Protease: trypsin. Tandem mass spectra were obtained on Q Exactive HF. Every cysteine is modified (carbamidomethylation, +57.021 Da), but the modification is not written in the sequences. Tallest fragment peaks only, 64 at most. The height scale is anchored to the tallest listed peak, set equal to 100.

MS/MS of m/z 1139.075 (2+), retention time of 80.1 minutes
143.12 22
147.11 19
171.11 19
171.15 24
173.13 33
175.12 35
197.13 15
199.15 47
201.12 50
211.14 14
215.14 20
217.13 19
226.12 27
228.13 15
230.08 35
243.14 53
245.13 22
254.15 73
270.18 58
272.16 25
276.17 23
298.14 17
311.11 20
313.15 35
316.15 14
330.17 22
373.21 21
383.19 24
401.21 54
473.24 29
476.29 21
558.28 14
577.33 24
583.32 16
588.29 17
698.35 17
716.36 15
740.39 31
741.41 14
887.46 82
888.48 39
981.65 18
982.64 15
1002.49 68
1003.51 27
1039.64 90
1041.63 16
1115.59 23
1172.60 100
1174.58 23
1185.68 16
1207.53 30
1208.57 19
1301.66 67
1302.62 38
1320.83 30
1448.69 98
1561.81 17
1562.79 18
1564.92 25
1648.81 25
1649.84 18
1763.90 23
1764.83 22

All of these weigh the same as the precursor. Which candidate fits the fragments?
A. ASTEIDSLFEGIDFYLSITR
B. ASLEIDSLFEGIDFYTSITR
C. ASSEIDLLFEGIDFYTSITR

(B)

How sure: confident
Labelled peaks: y1 = 175.12; y2 = 276.17; y4 = 476.29; y5 = 577.33; y6 = 740.39; y7 = 887.46; y8 = 1002.49; y9 = 1115.59; y10 = 1172.60; y11 = 1301.66; y12 = 1448.69; y13 = 1561.81; y14 = 1648.81; y15 = 1763.90; y17++ = 1003.51; b3 = 272.16; b4 = 401.21; b7 = 716.36; b3-H2O = 254.15; b4-H2O = 383.19; b7-H2O = 698.35; a4 = 373.21; int(GI-CO) = 143.12; int(GI) = 171.11; int(SL-CO) = 173.13; int(IT-H2O) = 197.13; int(SL) = 201.12; int(IT) = 215.14; int(LE) = 243.14; int(IDS-H2O) = 298.14; int(IDS) = 316.15; int(SLE) = 330.17